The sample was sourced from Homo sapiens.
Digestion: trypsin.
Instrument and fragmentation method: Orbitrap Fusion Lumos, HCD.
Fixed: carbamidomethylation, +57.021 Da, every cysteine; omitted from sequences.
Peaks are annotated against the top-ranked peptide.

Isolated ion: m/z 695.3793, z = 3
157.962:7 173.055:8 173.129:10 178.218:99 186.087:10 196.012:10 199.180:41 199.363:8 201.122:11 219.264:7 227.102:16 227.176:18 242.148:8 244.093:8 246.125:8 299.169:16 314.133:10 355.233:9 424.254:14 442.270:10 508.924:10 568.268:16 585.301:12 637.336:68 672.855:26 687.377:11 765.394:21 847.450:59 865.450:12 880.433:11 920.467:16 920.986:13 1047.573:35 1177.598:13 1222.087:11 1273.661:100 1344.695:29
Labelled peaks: 173.13 is int(SI-CO) | 186.09 is int(GQ) | 199.18 is a2 | 201.12 is int(SI) | 227.10 is int(PE) | 227.18 is b2 | 242.15 is int(LQ) | 299.17 is int(IGQ) | 314.13 is int(PES) | 355.23 is b3 | 424.25 is b4-H2O | 442.27 is b4 | 637.34 is y10 2+ | 672.86 is y11 2+ | 765.39 is y13 2+ | 847.45 is y6 | 865.45 is y15 2+ | 920.47 is y16-H2O 2+ | 1047.57 is y8 | 1273.66 is y10 | 1344.70 is y11
Candidate: LLQSIGQAPESISEK[+114.0429]ELK
ID confidence: medium
Could also be: LLQSIGQAPESISEKELK[+114.0429] - very low
Localization is not certain.
Neutral mass: 2083.116 Da